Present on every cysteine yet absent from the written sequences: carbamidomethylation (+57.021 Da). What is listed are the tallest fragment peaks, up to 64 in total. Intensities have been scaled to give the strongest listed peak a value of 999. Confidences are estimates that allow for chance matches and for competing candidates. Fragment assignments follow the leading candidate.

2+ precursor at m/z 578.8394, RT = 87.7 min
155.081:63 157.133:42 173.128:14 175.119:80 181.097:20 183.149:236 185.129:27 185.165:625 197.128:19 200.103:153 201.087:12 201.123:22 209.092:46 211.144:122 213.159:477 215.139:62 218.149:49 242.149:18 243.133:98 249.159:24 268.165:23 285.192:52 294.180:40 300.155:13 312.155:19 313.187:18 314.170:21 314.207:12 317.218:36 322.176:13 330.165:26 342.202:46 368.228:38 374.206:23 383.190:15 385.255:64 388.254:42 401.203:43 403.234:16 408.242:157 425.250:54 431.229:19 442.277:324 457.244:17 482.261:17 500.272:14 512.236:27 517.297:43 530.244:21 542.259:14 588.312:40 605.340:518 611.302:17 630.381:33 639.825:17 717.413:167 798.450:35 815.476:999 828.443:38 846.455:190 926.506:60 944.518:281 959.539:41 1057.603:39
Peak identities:
175.119 y1 +R
385.255 y3 +PI
442.277 y4 +G
605.340 y5 +Y
815.476 y7 +PI
408.242 y7++
944.518 y8 +E
1057.603 y9 +L
213.159 b2 +VL
342.202 b3 +E
368.228 y3-NH3
425.250 y4-NH3
588.312 y5-NH3
798.450 y7-NH3
926.506 y8-H2O
185.165 a2
314.207 a3
155.081 int. GP
183.149 int. PI-CO
211.144 int. PI
215.139 int. LE-CO
243.133 int. LE
268.165 int. GPI
374.206 int. PIY
431.229 int. PIYG
Top hit: VLEPIYGPIR
Confidence in the match: secure
PTMs: none; Molecular formula: C55H89N13O14; Calculated mass: 1155.6652 Da; Precursor error: -0.8 ppm; Cleavages seen: 7 of 9; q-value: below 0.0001; From protein: YGGT family protein (SPO0122, Q5LWS8); Observed mass: 1155.664 Da; Stretches of unproven order: P4-I5, P8-I9
Likely also present: AGALESIEAVAK, charge 2, m/z 579.82; its peaks: b3 200.103, y2 218.149, b4 313.187, y3 317.218, y4 388.254, y5 517.297, y6 630.381, y7 717.413, y8 846.455, y9 959.539

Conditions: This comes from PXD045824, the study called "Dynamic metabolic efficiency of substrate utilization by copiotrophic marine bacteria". Species listed for the study: Alteromonas macleodii and Ruegeria pomeroyi DSS-3. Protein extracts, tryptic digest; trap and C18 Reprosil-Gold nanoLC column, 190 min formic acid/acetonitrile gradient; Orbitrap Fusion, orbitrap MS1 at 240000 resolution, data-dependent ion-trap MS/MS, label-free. Experimental condition: strain: DSS-3; material: cells; medium: acetate. Protein cleavage by trypsin. MS used: Orbitrap Fusion.